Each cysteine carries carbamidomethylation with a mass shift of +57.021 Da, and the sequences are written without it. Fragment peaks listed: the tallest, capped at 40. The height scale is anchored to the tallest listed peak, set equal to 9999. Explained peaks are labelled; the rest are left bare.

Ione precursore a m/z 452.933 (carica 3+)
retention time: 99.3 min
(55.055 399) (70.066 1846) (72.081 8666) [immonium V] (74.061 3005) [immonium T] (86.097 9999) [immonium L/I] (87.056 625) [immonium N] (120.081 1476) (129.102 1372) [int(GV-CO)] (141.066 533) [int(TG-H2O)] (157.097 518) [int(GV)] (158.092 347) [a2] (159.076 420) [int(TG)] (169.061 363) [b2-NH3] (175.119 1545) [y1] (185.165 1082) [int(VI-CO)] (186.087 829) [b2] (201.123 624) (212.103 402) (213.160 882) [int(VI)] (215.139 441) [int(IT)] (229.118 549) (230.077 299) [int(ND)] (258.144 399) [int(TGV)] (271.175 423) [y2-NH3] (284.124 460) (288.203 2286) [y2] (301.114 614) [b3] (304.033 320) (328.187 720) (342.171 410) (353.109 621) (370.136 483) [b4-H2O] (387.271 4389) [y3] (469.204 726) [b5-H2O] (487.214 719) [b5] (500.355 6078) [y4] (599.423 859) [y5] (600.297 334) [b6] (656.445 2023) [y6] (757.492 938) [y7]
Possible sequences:
- ANDSVITGVLVLR - 0.99
Elemental formula: C59H105N17O19
Monoisotopic mass: 1355.7773 Da
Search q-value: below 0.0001
Protein match: Elongation factor 1-gamma (CNAG_00417, J9VLI9)
Location: 352-364
Observed mass: 1355.777 Da
Residues the ladder does not order: A1-N2, S4-V5

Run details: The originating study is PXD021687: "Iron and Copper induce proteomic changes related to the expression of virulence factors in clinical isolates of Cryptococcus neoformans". The sample analysed here came from Cryptococcus neoformans VNI. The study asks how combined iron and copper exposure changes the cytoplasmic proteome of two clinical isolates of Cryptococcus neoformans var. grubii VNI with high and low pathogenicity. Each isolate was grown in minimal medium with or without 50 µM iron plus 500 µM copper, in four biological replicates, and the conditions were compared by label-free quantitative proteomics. Experimental condition: strain: clinical isolate 2807 (VNI); material: cytoplasmic protein extract of yeast cells; medium: minimal medium. Protease: trypsin. MS used: Q Exactive HF.